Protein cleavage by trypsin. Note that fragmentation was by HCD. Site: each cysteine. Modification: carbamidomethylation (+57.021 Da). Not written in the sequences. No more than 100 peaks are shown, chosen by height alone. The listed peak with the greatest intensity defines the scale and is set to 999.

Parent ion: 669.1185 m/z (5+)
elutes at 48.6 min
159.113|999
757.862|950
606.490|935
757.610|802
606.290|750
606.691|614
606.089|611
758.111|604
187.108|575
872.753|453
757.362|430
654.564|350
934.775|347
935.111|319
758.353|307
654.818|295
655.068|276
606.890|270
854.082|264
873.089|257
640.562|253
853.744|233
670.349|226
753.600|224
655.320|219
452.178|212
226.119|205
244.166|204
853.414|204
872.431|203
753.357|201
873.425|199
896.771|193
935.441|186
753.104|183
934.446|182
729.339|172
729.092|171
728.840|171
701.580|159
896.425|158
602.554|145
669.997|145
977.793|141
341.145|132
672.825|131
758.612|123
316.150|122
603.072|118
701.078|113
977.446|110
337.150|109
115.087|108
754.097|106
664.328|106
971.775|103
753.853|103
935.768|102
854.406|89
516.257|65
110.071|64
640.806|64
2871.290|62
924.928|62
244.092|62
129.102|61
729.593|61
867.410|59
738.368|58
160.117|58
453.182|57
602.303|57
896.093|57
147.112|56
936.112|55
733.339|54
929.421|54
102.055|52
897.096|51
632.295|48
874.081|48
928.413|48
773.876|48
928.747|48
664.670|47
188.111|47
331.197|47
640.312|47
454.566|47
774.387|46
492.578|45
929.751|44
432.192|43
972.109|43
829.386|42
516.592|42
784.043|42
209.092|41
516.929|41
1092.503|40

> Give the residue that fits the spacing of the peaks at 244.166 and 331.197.
Spacing 87.031 -> serine (S), residue mass 87.032.

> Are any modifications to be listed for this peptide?
Modifications to report: none.

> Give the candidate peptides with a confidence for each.
1. SVEPQDAGPLERSQGDEAGGHGEDRPEPLSPK - firm, 99%

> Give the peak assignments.
102.06: immonium E | 110.07: immonium H | 129.10: y1-H2O | 147.11: y1 | 159.11: a2 | 160.12: a2 M+1 | 187.11: b2 | 188.11: b2 M+1 | 226.12: int. AGP | 244.09: int. DAG | 244.17: y2 | 316.15: b3 | 331.20: y3 | 341.15: int. PQD | 454.57: y12+++ | 492.58: y14+++ | 516.26: y15+++ | 516.59: y15+++ M+1 | 516.93: y15+++ M+2 | 606.09: y29^5 | 606.29: y29^5 M+1 | 606.49: y29^5 M+2 | 606.69: y29^5 M+3 | 640.31: b12++ | 672.83: y12-NH3++ | 738.37: y14++ | 773.88: y15++ | 829.39: y16-H2O++ | 853.41: y24+++ | 853.74: y24+++ M+1 | 854.08: y24+++ M+2 | 872.43: y25+++ | 896.09: y26+++ | 896.43: y26+++ M+1 | 924.93: b18-H2O++ | 934.45: y27+++ | 934.78: y27+++ M+1 | 935.11: y27+++ M+2 | 935.44: y27+++ M+3 | 977.45: b10-NH3